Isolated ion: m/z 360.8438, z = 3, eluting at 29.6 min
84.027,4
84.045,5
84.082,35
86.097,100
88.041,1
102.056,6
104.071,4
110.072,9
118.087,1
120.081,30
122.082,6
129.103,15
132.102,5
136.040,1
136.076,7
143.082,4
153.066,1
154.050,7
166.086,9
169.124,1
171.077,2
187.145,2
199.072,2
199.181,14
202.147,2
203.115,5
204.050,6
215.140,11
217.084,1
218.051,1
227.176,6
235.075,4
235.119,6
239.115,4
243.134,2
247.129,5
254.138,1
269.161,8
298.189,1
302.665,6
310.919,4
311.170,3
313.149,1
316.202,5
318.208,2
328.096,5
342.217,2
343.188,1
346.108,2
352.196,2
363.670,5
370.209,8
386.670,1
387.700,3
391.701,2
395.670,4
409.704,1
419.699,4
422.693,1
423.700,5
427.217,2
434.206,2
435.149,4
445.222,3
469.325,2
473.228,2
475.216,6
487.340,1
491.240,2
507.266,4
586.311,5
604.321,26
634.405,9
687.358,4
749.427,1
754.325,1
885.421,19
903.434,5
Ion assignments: immonium L/I 86.097 | y5+ 604.321 | b8-CH4SO+ 885.421 | a2+ 215.140 | immonium H 110.072 | y3+ 370.209 | y2+ 269.161 | y5++ 302.665 | immonium E 102.056 | b8++ 475.216 | immonium E-H2O 84.045 | y1+ 132.102 | y8-CH4SO+ 903.434 | y5-H2O+ 586.311 | y7++ 419.699 | y4+ 507.266 | y6-CH4SO+ 687.358 | y7-CH4SO++ 387.700 | b2+ 243.134 | int. PHTH 473.228 | y3-H2O+ 352.196 | y4++ 254.138
Likeliest peptide: LESM(+15.99)PHTHI
Reliability: confident, 99%
Other possibilities: none in contention
Modified residues: oxidation on M4; Formula: C46H73N13O15S; Monoisotopic mass: 1079.5070 Da; Share of listed intensity explained: 48%; Backbone bonds with an ion: 6 of 8; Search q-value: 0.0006; Source protein: Transmembrane 9 superfamily member 2 (TM9SF2, Q99805); Taxon: Homo sapiens; Neutral mass: 1079.510 Da; Residues the ladder does not order: L1-E2, S3-M4

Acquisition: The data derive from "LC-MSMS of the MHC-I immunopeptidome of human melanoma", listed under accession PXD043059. Source species: Homo sapiens. Sample preparation did not include digestion with a protease. The measurements were made on orbitrap.